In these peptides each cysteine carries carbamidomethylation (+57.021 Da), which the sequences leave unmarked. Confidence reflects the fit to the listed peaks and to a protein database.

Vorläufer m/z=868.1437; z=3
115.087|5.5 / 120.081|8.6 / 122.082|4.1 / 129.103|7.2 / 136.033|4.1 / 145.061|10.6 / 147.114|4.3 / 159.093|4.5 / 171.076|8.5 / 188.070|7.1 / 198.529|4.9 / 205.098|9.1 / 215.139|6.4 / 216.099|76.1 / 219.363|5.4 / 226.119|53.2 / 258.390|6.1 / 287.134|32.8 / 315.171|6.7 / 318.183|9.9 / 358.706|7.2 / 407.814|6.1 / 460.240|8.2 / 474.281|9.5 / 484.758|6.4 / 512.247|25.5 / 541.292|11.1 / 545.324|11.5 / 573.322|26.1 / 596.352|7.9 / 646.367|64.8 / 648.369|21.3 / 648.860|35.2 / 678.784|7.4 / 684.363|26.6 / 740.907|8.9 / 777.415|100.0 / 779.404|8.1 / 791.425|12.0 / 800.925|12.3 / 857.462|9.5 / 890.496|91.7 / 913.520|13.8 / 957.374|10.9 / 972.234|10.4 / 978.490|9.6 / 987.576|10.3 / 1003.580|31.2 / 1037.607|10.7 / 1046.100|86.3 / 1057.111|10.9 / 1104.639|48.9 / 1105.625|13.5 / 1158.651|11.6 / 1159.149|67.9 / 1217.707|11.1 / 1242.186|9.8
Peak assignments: y6 (777.415), y7 (890.496), y19++ (1046.100), b3 (216.099), y5 (646.367), internal PQ (226.119), y9 (1104.639), b4 (287.134), y8 (1003.580), b15-H2O++ (684.363), b6 (512.247), b19++ (913.520), b17-H2O++ (791.425), y21++ (1158.651), y4 (545.324), y10 (1217.707), b2 (145.061), y2 (318.183), y3 (474.281), y1 (205.098), b16-H2O++ (740.907), y5-NH3++ (315.171), internal LT (215.139), W immonium (159.093)
Matches:
#1 SGAAPQPGPAHLSLTITLLMTARLW, secure
Mods: none
Molecular formula: C118H192N32O32S
Calculated monoisotopic mass: 2601.4101 Da
Precursor error: -0.3 ppm
Protein's organism: Homo sapiens
Measured neutral mass: 2601.409 Da
Residues the ladder does not order: S1-G2, P5-Q6, P7-T15

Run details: Sample origin: Homo sapiens. Precursor fragmentation: HCD.